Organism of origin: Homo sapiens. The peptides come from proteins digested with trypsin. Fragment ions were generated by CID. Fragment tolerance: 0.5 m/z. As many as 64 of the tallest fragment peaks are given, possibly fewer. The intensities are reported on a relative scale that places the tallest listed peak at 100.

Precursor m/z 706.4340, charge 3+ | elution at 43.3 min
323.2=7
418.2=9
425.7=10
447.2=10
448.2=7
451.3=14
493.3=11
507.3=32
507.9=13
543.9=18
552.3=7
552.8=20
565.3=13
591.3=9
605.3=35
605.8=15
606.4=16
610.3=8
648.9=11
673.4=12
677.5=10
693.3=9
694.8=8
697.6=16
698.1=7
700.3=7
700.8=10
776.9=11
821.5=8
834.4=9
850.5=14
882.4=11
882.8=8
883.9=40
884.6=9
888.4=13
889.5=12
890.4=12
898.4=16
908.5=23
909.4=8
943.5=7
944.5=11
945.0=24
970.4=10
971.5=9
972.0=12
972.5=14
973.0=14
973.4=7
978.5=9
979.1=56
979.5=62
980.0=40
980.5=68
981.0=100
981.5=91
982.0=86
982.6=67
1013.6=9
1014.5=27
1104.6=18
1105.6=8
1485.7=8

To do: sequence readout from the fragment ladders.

The precursor has m/z 706.4340 and charge 3+, which gives a neutral mass of 2116.280 Da.

y ladder as read from the C-terminus, with water plus a proton (19.018) as the base:
y1 451.3: +432.3 = K(+304.21)
y2 565.3: +114.0 = N
y3 693.3: +128.0 = Q
y4 821.5: +128.2 = Q
y5 908.5: +87.0 = S
y7 1104.6: +196.1 = a gap that may be P + V (this step gives no order)
What is left from the last y ion to MH+: 1012.7 = residues left unassigned

Stepping through the b ions from the N-terminus, beginning from a proton (1.007):
b1 418.2: +417.2 = L/I with the terminal +304.21
b3 1013.6: +595.4 = a gap that may be K(+304.21) + Y (this step gives no order)

That gives [TMTpro]-L<595.4><196.1>SQQNK[TMTpro]; these steps do not settle the rest. Each L may be isoleucine.

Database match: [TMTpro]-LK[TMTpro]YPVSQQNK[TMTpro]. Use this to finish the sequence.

595.4: K[TMTpro]Y, 595.365 by calculation
196.1: PV, 196.121 by calculation
Peptide mass: 2116.283 Da (calculated).

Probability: 0.99
Ions assigned: y1 = 451.3, y2 = 565.3, y3 = 693.3, y4 = 821.5, y5 = 908.5, y7 = 1104.6, y7^2 = 552.8, b1 = 418.2, b2^2 = 425.7, b3 = 1013.6, b3^2 = 507.3, b5^2 = 605.3, b6^2 = 648.9, b8^2 = 776.9, b9^2 = 834.4, y7-H2O^2 = 543.9, b2 or y9^2 = 850.5, parent-H2O^3 = 700.8, y5 iso1 = 909.4, y7 iso1 = 1105.6